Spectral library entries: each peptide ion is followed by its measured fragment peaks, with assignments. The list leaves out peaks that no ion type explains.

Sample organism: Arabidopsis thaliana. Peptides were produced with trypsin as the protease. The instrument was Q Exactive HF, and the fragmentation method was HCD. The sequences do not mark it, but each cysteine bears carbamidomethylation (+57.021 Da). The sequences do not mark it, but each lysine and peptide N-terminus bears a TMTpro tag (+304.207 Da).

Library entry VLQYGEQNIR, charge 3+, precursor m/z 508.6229
- (101.072 17%) (imm(Q))
- (102.056 13%) (imm(E))
- (136.076 80%) (imm(Y))
- (175.119 44%) (y1)
- (305.214 54%) (cleaved tag)
- (376.288 18%) (a1)
- (404.283 68%) (b1)
- (517.368 100%) (b2)
- (530.305 14%) (y4)
- (645.426 16%) (b3)
- (716.370 29%) (y6)
- (879.432 17%) (y7)
Match probability: 99%

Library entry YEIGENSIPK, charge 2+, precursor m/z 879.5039
- (305.214 11%) (cleaved tag)
- (440.283 7%) (a1)
- (451.320 8%) (y1)
- (468.278 15%) (b1)
- (548.373 100%) (y2)
- (569.326 4%) (a2)
- (597.320 28%) (b2)
- (661.457 4%) (y3)
- (682.410 4%) (a3)
- (710.404 15%) (b3)
- (748.489 3%) (y4)
- (767.426 5%) (b4)
- (862.530 3%) (y5)
- (868.472 2%) (a5)
- (870.992 2%) (p-17^2)
- (896.468 10%) (b5)
- (1010.510 11%) (b6)
- (1048.595 3%) (y7)
- (1069.548 5%) (a7)
- (1079.531 9%) (b7-18)
- (1097.542 20%) (b7)
- (1182.632 5%) (a8)
- (1192.616 8%) (b8-18)
- (1210.627 10%) (b8)
Match probability: 99%

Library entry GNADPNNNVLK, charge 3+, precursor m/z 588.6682
- (305.214 15%) (cleaved tag)
- (326.146 10%) (internal PNN)
- (451.320 47%) (y1)
- (476.279 16%) (b2)
- (519.322 6%) (a3)
- (547.317 19%) (b3)
- (564.404 56%) (y2)
- (662.343 100%) (b4)
- (663.473 7%) (y3)
- (760.488 8%) (y4-17)
Match probability: 99%

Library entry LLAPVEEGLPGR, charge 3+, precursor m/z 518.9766
- (102.055 16%) (imm(E))
- (169.133 34%) (internal PV-28)
- (175.119 17%) (y1)
- (197.128 14%) (internal PV)
- (305.214 24%) (cleaved tag)
- (312.166 32%) (y3-17)
- (326.170 9%) (internal PVE)
- (329.193 33%) (y3)
- (390.303 22%) (a1)
- (418.298 78%) (b1)
- (499.298 40%) (y5)
- (531.382 61%) (b2)
- (574.424 6%) (a3)
- (602.419 100%) (b3)
- (628.340 22%) (y6)
- (739.372 9%) (y7-18)
- (757.382 40%) (y7)
- (856.449 13%) (y8)
Match probability: 99%